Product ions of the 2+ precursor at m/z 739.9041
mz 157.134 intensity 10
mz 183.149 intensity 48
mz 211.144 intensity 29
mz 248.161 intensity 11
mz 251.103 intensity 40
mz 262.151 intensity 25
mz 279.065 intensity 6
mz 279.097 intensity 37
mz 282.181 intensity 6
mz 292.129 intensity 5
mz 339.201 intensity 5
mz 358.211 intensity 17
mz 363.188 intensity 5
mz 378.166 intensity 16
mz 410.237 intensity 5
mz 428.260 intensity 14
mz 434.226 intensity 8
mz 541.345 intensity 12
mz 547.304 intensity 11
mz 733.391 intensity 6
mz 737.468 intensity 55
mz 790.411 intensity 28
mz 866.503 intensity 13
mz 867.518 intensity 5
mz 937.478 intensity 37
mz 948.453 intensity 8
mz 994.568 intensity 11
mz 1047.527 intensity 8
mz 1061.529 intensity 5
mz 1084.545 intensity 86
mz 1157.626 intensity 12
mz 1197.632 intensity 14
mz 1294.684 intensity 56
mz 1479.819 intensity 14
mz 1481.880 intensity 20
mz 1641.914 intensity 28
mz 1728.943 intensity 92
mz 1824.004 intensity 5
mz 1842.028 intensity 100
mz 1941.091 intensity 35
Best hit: ALPIFFGWLADTK
Reliability: 99%
Next best: none
Modifications: none
Monoisotopic mass: 1477.7969 Da
Precursor error: -2.2 ppm
Explained intensity: 31%
Bond coverage: 10 of 12
Measured neutral mass: 1477.794 Da
Order not shown by the fragments: A1-L2, T12-K13
Fragment matches: a2 at 157.134, y2 at 248.161, b3 at 282.181, int PIF at 358.211, y3 at 363.188, y4 at 434.226, y5 at 547.304, y6 at 733.391, y7 at 790.411, y8 at 937.478, y9 at 1084.545, y10 at 1197.632, y11 at 1294.684

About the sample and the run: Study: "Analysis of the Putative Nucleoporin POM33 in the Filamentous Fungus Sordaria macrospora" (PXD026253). Biological source: Sordaria macrospora. Sample conditions: material: mycelium; medium: biomalt maize medium (BMM), liquid; time: 3 days growth; extract: anti-TagRFP-T pulldown, in-gel tryptic digest. The peptides result from digestion with trypsin. Instrument = Q Exactive HF. Peaks come from MaxQuant's processed lists, in which most multiply charged fragments are given as 1+.